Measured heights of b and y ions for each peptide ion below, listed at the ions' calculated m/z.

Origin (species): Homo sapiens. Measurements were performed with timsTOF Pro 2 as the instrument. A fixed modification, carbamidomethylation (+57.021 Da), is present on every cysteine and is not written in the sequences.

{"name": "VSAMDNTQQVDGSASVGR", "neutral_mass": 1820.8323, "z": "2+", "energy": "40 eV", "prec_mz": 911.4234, "mz_array": [418.241,504.212,576.310,633.331,719.303,748.358,847.361,847.427,975.485,1246.537,1433.661], "intensity_array": [30.6,100.0,61.2,27.3,60.1,65.6,50.3,35.5,67.8,43.7,49.2], "label": ["y4","b5","y6","y7","b7","y8","b8","y9","y10","b12","y14"]}

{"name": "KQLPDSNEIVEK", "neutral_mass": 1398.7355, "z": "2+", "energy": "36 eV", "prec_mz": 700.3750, "mz_array": [370.245,488.308,617.350,731.393,783.400,818.425,912.442,933.452,1025.526,1030.505,1124.595,1143.589,1253.637,1271.648], "intensity_array": [100.0,25.5,20.7,19.9,43.0,33.9,21.5,66.9,33.1,41.0,14.3,52.6,34.3,33.5], "label": ["b3","y4","y5","y6","b7","y7","b8","y8","b9","y9","b10","y10","b11","y11"]}

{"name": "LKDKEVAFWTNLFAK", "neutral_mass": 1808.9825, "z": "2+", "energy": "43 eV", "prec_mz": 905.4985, "mz_array": [365.218,485.308,592.345,614.351,693.393,713.419,784.456,879.472,931.525,1026.541,1097.578,1117.604,1196.646,1325.689], "intensity_array": [39.0,100.0,96.3,29.4,68.0,41.3,51.3,49.8,37.5,73.6,43.9,20.4,15.2,29.0], "label": ["y3","b4","y5","b5","y6","b6","b7","y7","b8","y8","y9","b9","y10","y11"]}

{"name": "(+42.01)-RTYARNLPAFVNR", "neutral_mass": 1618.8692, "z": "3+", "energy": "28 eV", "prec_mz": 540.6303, "mz_array": [303.672,352.198,408.740,606.336,703.389,804.411,816.473,917.495], "intensity_array": [62.6,100.0,76.0,72.1,40.8,35.6,46.4,34.3], "label": ["y5(2+)","y6(2+)","y7(2+)","y5","y6","b6","y7","b7"]}

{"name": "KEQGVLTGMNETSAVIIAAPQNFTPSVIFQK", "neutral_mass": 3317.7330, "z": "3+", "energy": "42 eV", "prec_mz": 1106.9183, "mz_array": [422.240,535.324,542.293,703.377,721.424,738.896,773.383,818.477,829.925,886.467,919.525,921.985,957.504,1066.591,1251.139,1332.689,1405.747,1449.257,1476.785,1547.822], "intensity_array": [10.0,53.9,47.9,46.1,48.4,52.1,64.8,51.6,63.9,48.4,42.0,100.0,58.9,33.3,72.2,53.0,32.4,39.7,21.5,22.4], "label": ["y3","y4","b5","y12(2+)","y6","y13(2+)","b15(2+)","y7","b16(2+)","b17(2+)","y8","b18(2+)","b19(2+)","y9","b24(2+)","y25(2+)","y12","b28(2+)","y13","y14"]}